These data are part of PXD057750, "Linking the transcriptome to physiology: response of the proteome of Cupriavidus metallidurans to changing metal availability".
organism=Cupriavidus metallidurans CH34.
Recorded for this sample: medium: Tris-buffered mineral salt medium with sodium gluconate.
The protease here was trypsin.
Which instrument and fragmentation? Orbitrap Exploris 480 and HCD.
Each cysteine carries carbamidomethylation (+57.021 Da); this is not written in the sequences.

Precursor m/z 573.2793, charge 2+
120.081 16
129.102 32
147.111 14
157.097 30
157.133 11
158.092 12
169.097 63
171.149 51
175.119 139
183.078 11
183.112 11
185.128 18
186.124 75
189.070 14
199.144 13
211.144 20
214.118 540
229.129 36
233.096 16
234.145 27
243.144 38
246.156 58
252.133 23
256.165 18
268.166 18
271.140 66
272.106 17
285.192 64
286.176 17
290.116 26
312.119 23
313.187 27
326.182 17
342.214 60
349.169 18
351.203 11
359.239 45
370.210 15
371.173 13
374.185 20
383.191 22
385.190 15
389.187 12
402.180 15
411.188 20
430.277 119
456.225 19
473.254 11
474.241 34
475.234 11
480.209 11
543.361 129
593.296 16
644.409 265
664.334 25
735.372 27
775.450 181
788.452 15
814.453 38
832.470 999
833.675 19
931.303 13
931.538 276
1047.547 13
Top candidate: (pyro)-QAEVAALMDSK 90%
Molecular formula: C48H80N12O18S
Theoretical neutral mass: 1144.5434 Da
Precursor mass error: +0.5 ppm
Intensity explained: 6%
Bond coverage: 9 of 10
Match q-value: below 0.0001
From protein: Tetratricopeptide TPR_2 repeat protein (Rmet_0292, Q1LRP8)
Organism: Cupriavidus metallidurans
Measured neutral mass: 1144.544 Da
Marked peaks: 129.102 -> y1-H2O, 147.111 -> y1, 183.078 -> b2, 234.145 -> y2, 312.119 -> b3, 349.169 -> y3, 383.191 -> a4, 411.188 -> b4, 480.209 -> y4, 593.296 -> y5, 664.334 -> y6, 735.372 -> y7
Likely co-fragmented peptide: GGVVGMTLAIAR (2+, m/z 572.83): 175.119 -> y1, 214.118 -> b3, 246.156 -> y2, 313.187 -> b4, 359.239 -> y3, 370.210 -> b5, 430.277 -> y4, 543.361 -> y5, 644.409 -> y6, 775.450 -> y7, 832.470 -> y8, 931.538 -> y9